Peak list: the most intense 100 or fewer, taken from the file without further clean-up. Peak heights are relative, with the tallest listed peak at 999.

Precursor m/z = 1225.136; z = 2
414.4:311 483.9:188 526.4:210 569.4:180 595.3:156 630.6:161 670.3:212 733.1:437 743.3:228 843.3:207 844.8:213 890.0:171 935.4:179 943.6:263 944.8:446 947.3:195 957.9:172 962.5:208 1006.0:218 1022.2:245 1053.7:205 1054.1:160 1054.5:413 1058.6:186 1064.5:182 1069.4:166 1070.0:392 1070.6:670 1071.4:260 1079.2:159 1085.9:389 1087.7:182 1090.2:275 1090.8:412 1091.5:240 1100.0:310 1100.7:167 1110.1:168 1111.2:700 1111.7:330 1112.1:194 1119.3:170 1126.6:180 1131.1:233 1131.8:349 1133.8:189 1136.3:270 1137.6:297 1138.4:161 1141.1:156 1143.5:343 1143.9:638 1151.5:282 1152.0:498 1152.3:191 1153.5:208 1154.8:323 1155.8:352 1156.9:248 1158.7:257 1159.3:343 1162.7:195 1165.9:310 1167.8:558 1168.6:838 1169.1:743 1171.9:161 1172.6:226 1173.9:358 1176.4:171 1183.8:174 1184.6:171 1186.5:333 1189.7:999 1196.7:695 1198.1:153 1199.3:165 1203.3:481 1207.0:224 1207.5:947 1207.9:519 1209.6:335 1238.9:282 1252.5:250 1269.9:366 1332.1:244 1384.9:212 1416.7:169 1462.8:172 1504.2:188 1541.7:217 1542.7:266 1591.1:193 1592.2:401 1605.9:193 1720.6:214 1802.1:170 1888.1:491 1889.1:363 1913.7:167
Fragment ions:
mz,ion
414.4,y4
630.6,y6
743.3,y7
943.6,y9
1131.8,y11
1888.1,y19
944.8,y19^2+
1110.1,y22^2+
1605.9,b16
1889.1,y19 13C
Top hit: TETTEPISSTAISSTVTLSEPLGK
Estimated confidence: fairly high, 90%
Lower-ranked matches: nothing close
Elemental formula: C104H177N25O42 | Theoretical neutral mass: 2448.2483 Da | Intensity explained: 10% | Backbone bonds with an ion: 8 of 23 | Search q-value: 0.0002 | Organism: Arabidopsis thaliana | Observed mass: 2448.257 Da

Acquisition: Species sampled: Arabidopsis thaliana. The sample: strain: Col-0; material: seedlings; time: 12 days growth; extract: Strep-Tactin affinity purification of TST-AGO1 complexes. Digest: trypsin. Acquired on Orbitrap Fusion with CID. Fragment m/z values are accurate only to about 0.5.